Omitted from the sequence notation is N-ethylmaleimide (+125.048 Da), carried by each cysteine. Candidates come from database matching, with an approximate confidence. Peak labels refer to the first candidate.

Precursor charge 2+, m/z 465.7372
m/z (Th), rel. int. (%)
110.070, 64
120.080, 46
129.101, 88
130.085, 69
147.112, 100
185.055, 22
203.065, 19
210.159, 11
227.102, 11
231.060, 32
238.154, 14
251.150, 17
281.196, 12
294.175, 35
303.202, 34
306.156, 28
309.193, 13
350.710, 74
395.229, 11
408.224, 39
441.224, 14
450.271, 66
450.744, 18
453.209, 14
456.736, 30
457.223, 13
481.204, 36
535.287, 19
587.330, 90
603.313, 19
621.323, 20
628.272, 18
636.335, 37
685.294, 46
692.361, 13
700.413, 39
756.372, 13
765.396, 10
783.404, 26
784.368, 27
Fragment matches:
147.112	y(1)
303.202	y(3)
450.271	y(4)
587.330	y(5)
700.413	y(6)
350.710	y(6)++
408.224	y(7)++
231.060	b(2)
481.204	b(4)
628.272	b(5)
685.294	b(6)
784.368	b(7)
129.101	y(1)-H2O
130.085	y(1)-NH3
203.065	a(2)
453.209	a(4)
756.372	a(7)
456.736	parent-H2O++
457.223	parent-NH3++
251.150	internal-LH
441.224	internal-HFGV
110.070	immonium H
120.080	immonium F
Candidate peptides:
  DDLHFGVK (prob. 99%)
PTMs: none; Formula: C42H63N11O13; Backbone bonds with an ion: 7 of 7; Taxon: Rhodotorula toruloides; Observed mass: 929.460 Da; Residues the ladder does not order: none

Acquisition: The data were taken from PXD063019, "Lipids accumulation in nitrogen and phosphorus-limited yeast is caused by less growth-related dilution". Organisms in this study: Yarrowia lipolytica and Rhodotorula toruloides. Sample conditions: strain: IFO0880; material: cells; method: label-free data-dependent acquisition, Orbitrap Fusion Lumos. The digesting enzyme was trypsin. The method of fragmentation was HCD.